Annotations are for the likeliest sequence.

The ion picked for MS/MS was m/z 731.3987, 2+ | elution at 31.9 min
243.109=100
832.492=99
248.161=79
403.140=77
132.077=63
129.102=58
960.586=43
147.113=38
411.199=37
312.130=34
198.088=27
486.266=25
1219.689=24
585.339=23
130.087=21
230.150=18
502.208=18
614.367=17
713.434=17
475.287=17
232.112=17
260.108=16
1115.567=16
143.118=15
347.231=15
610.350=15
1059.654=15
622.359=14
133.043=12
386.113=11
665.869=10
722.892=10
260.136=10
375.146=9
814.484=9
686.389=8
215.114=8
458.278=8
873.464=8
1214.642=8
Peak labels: 147.113 = y1; 248.161 = y2; 347.231 = y3; 475.287 = y5; 622.359 = y6; 832.492 = y8; 960.586 = y9; 1059.654 = y10; 1219.689 = y11; 610.350 = y11²⁺; 243.109 = b2; 403.140 = b3; 502.208 = b4; 1115.567 = b10; 1214.642 = b11; 129.102 = y1-H2O; 130.087 = y1-NH3; 230.150 = y2-H2O; 814.484 = y8-H2O; 665.869 = y12-NH3²⁺; 386.113 = b3-NH3; 215.114 = a2; 375.146 = a3; 722.892 = prec-NH3²⁺; 232.112 = C(cam)V-CO internal; 260.108 = C(cam)V internal; 585.339 = PLFGAV internal; 133.043 = immonium C(cam)
Sequences that fit:
  (cam)-GQC(cam)VKPLFGAVTK, favoured
Measured neutral mass: 1460.783 Da

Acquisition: The sample material stems from Sus scrofa domesticus. Conditions of this sample: material: decellularized heart extracellular matrix hydrogel. Enzyme: trypsin. Which instrument and fragmentation? Q Exactive HF and HCD.